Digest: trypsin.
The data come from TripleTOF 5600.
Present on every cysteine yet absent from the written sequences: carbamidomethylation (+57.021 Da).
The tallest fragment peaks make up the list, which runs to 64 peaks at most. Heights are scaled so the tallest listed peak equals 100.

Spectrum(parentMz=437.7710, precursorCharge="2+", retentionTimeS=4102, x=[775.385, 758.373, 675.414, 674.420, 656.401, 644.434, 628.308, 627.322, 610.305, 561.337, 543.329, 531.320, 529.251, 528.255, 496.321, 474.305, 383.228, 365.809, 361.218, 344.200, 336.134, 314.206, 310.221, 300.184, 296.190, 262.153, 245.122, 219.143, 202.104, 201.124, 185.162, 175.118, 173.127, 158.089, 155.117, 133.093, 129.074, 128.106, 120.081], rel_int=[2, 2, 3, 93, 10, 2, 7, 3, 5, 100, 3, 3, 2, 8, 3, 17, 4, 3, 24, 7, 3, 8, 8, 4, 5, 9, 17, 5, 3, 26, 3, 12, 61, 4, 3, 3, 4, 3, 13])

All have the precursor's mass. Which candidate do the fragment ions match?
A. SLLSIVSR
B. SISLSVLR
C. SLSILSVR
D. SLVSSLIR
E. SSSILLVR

Option A. Matched b and y ions per candidate: 8 for A, 4 for B, 5 for C, 3 for D and 1 for E.

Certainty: firm
Peak identities:
mz,ion
158.089,y1-NH3
173.127,a2
175.118,y1
201.124,b2
245.122,y2-NH3
262.153,y2
314.206,b3
344.200,y3-NH3
361.218,y3
383.228,b4-H2O
474.305,y4
496.321,b5-H2O
543.329,y5-H2O
561.337,y5
656.401,y6-H2O
674.420,y6